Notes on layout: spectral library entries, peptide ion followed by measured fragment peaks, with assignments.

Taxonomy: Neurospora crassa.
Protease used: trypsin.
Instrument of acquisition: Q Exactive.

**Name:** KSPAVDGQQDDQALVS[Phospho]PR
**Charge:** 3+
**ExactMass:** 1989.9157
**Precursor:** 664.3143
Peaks
• MZ=101.0710|INT=22 imm Q
• MZ=110.0720|INT=18
• MZ=112.0510|INT=26
• MZ=112.0880|INT=5 imm R-NH3
• MZ=115.0870|INT=7
• MZ=120.0820|INT=9
• MZ=126.0560|INT=6
• MZ=127.0870|INT=7
• MZ=129.0660|INT=7
• MZ=129.1030|INT=87
• MZ=130.0500|INT=9
• MZ=133.0610|INT=6
• MZ=136.0620|INT=68
• MZ=141.1020|INT=31
• MZ=147.0760|INT=14
• MZ=147.1120|INT=14
• MZ=148.0610|INT=8
• MZ=152.0570|INT=50
• MZ=155.0820|INT=7
• MZ=167.0820|INT=7
• MZ=169.0970|INT=66
• MZ=171.1130|INT=12
• MZ=173.0570|INT=5
• MZ=175.1190|INT=30 y1
• MZ=183.1490|INT=13
• MZ=185.0570|INT=4
• MZ=185.0930|INT=9
• MZ=186.0890|INT=8
• MZ=187.1090|INT=9
• MZ=195.1130|INT=6
• MZ=199.1080|INT=13 b2-NH3
• MZ=201.1230|INT=13
• MZ=211.1450|INT=7
• MZ=216.1350|INT=10 b2
• MZ=219.0980|INT=16
• MZ=226.1550|INT=15
• MZ=244.0940|INT=9
• MZ=244.1380|INT=4
• MZ=244.1660|INT=57
• MZ=252.1350|INT=6
• MZ=254.1620|INT=28 y2-H2O
• MZ=256.1290|INT=47 internal-SPA
• MZ=261.1290|INT=6
• MZ=268.1650|INT=17 internal-PAV
• MZ=270.1460|INT=7
• MZ=272.1720|INT=65 y2
• MZ=278.1500|INT=7
• MZ=284.1240|INT=26
• MZ=296.1620|INT=15 b3-NH3
• MZ=301.1150|INT=7 internal-DGQ
• MZ=312.0500|INT=6
• MZ=316.1510|INT=67
• MZ=323.1760|INT=6
• MZ=330.0610|INT=7
• MZ=337.1930|INT=6
• MZ=341.1910|INT=23 y3-H3PO4
• MZ=351.1980|INT=4
• MZ=355.1980|INT=8 internal-SPAV
• MZ=359.1200|INT=6 internal-QDD
• MZ=383.1910|INT=14 internal-PAVD
• MZ=393.7360|INT=6
• MZ=408.2260|INT=16
• MZ=417.1960|INT=11 y7-NH3(2+)
• MZ=439.1700|INT=11 y3
• MZ=440.2630|INT=45 y4-H3PO4
• MZ=458.2570|INT=4
• MZ=473.7720|INT=100
• MZ=483.3000|INT=11
• MZ=494.2410|INT=6
• MZ=553.3470|INT=35 y5-H3PO4
• MZ=565.2760|INT=10
• MZ=598.3210|INT=9 b6
• MZ=599.3320|INT=10
• MZ=599.8420|INT=12
• MZ=604.3210|INT=29
• MZ=605.3370|INT=11
• MZ=605.8440|INT=15
• MZ=606.3360|INT=15
• MZ=614.3460|INT=26
• MZ=614.8440|INT=67
• MZ=623.3520|INT=8
• MZ=623.8510|INT=10
• MZ=624.3850|INT=35 y6-H3PO4
• MZ=651.3990|INT=20
• MZ=652.3830|INT=8
• MZ=675.3850|INT=9
• MZ=703.3770|INT=27
• MZ=722.3610|INT=10 y6
• MZ=735.4230|INT=11
• MZ=752.4380|INT=12 y7-H3PO4
• MZ=783.4030|INT=7 b8
• MZ=814.4570|INT=6
• MZ=849.4850|INT=18
• MZ=850.4740|INT=7
• MZ=867.4650|INT=11 y8-H3PO4
• MZ=897.4950|INT=27
• MZ=915.4970|INT=11
• MZ=946.5360|INT=30
• MZ=982.4910|INT=6 y9-H3PO4
• MZ=995.4620|INT=14
Reliability: high, 99%